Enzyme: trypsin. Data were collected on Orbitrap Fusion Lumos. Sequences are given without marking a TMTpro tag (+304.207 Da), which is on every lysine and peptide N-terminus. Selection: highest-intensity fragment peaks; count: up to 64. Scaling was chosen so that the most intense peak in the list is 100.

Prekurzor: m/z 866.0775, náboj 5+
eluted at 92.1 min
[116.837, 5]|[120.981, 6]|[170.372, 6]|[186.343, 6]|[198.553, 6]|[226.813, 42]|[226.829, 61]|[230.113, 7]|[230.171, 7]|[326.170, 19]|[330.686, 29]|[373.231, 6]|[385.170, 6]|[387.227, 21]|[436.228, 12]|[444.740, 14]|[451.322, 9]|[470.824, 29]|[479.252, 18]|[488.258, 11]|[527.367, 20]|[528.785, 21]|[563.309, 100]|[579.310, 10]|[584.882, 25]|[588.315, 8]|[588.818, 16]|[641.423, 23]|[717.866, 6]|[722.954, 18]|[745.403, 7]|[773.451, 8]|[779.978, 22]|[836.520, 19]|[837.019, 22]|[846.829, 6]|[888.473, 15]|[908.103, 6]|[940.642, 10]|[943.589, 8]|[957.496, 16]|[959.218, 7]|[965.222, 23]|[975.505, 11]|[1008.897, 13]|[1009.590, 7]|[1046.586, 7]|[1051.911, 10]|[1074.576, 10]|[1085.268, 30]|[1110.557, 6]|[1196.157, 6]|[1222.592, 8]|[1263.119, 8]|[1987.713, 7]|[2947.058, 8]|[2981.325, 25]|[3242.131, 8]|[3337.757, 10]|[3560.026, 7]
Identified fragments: {"y1 +K": 451.322, "y3 +GK": 940.642, "y3^2+": 470.824, "y4^2+ +I": 527.367, "y5^2+ +D": 584.882, "y6^2+ +I": 641.423, "y7^2+ +Y": 722.954, "y8^2+ +N": 779.978, "y9^2+ +L": 836.520, "y11^2+ +TI": 943.589, "b3 +SGN": 563.309, "b5 +PL": 773.451, "b6 +D": 888.473, "b7 +S": 975.505, "b8 +V": 1074.576, "b7-H2O": 957.496, "b22-NH3^2+": 1263.119, "a8": 1046.586, "int(PLD)": 326.170, "int(HGQL)": 436.228, "y9^2+ iso1": 837.019}
What it could be:
- SGNPLDSVTQMGAQVSHGQLETILNYIDIGKK 0.90
PTMs: only the fixed ones
Calculated mass: 4325.3511 Da
Precursor mass error: +0.0 ppm
Matched intensity: 45%
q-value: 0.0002
Stretches of unproven order: S1-N3, P4-L5, T9-E21, T22-I23, G30-K31